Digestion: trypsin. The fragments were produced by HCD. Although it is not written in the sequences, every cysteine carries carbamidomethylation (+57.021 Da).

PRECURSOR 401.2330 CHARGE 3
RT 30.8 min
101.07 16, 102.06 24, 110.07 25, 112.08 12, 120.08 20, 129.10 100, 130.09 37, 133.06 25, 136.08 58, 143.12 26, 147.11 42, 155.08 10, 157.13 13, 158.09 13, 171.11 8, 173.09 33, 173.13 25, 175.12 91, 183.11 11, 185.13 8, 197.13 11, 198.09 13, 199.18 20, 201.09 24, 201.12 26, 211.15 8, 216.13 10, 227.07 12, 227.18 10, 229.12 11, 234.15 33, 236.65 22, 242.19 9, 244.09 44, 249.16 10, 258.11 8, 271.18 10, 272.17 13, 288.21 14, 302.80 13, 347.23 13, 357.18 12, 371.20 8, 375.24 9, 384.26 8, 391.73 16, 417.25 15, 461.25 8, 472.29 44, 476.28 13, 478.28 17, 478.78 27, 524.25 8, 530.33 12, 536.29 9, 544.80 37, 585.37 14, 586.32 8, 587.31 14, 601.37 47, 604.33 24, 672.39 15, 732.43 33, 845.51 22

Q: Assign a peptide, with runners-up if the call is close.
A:
* IDQLKQELSK, confident, 99%

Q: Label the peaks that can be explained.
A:
129.10 → y1-H2O
147.11 → y1
544.80 → y9++
130.09 → y1-NH3
732.43 → y6
234.15 → y2
478.78 → y8-NH3++
201.12 → a2
604.33 → y5
102.06 → Imm-E
845.51 → y7
478.28 → y8-H2O++
101.07 → Imm-Q
587.31 → y5-NH3
476.28 → y4
347.23 → y3
357.18 → b3
229.12 → b2
216.13 → y2-H2O
536.29 → y9-NH3++
586.32 → y5-H2O
371.20 → internal QEL

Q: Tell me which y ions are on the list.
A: y1, y2, y3, y4, y5, y6, y7 and y9.

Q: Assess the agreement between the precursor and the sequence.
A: From the calculated m/z, 401.2311, an error of +4.8 ppm follows.

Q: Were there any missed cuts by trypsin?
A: 1; cleavage was missed after K5.